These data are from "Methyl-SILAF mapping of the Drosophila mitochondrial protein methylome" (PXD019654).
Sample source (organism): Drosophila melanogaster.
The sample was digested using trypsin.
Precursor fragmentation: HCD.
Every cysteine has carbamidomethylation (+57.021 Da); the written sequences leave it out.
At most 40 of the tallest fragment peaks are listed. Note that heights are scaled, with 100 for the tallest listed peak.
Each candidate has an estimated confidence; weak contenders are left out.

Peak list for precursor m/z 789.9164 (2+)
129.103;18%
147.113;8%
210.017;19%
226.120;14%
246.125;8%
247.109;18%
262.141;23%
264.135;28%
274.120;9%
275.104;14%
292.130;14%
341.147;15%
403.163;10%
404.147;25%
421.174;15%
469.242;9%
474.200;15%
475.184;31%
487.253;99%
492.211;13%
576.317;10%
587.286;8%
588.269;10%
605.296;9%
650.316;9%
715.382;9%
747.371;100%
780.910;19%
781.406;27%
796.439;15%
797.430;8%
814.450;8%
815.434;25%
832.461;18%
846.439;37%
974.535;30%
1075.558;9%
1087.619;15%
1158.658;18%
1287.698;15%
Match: QYEALKVPYPQDK
Est. probability: 0.99
Mods: none
Theoretical neutral mass: 1577.8090 Da
Precursor mass error: +5.9 ppm
Share of listed intensity explained: 90%
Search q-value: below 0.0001
Protein match: ATP synthase subunit d, mitochondrial (ATPsynD, Q24251)
Location: 73-85
Order not fixed by the main ion series: Q1-Y2, P10-Q11
Matched peaks: y1 = 147.11 | y2 = 262.14 | y4 = 487.25 | y5 = 650.32 | y6 = 747.37 | y7 = 846.44 | y8 = 974.54 | y9 = 1087.62 | y10 = 1158.66 | y11 = 1287.70 | b2 = 292.13 | b3 = 421.17 | b4 = 492.21 | b5 = 605.30 | b7 = 832.46 | y1-18 = 129.10 | y4-18 = 469.24 | b2-18 = 274.12 | b2-17 = 275.10 | b3-18 = 403.16 | b3-17 = 404.15 | b4-18 = 474.20 | b4-17 = 475.18 | b5-18 = 587.29 | b5-17 = 588.27 | b6-18 = 715.38 | b7-18 = 814.45 | b7-17 = 815.43 | b9-17 = 1075.56 | a2 = 264.14 | precursor-18^2 = 780.91 | precursor-17^2 = 781.41 | int(PQ) = 226.12 | int(PQD) = 341.15